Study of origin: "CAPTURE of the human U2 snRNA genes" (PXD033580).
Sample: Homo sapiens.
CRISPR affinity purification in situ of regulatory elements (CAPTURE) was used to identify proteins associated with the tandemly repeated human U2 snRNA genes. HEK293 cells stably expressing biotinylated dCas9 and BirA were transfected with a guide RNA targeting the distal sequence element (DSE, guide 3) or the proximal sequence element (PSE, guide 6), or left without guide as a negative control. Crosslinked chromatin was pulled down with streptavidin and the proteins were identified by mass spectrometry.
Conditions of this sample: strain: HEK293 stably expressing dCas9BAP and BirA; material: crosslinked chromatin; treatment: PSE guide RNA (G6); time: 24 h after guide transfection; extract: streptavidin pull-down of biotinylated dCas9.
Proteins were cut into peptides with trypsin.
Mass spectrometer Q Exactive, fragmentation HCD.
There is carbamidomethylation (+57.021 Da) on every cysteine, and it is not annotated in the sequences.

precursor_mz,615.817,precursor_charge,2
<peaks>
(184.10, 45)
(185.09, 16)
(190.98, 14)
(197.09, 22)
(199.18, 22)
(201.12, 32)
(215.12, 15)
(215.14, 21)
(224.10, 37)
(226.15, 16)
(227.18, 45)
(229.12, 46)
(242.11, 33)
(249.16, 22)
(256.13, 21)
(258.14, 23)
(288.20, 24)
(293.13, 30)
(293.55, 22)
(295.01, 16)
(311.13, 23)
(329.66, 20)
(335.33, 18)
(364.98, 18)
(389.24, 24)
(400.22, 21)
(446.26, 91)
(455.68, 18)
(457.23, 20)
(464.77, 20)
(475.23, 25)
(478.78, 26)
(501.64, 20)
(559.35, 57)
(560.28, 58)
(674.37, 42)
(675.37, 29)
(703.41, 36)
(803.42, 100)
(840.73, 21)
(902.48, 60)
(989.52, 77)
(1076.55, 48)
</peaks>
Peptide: GPSSVEDIK[Succinyl]AK
Match probability: 0.85
Chemical formula: C52H87N13O21; Calculated mass: 1229.6139 Da; Share of listed intensity explained: 49%; Bonds covered: 7 of 10; From protein: Nucleophosmin (NPM1, P06748); Position in protein: 240-250; Taxon: Homo sapiens; Order taken from the database: G1-P2, K9-K11
Labelled peaks: 446.26 y3+ +K[Succinyl]AK, 559.35 y4+ +I, 674.37 y5+ +D, 803.42 y6+ +E, 902.48 y7+ +V, 989.52 y8+ +S, 1076.55 y9+ +S, 242.11 b3+ +GPS, 201.12 y2-NH3+, 224.10 b3-H2O+, 311.13 b4-H2O+, 185.09 int(PS), 229.12 int(VE), 457.23 int(DIK[Succinyl])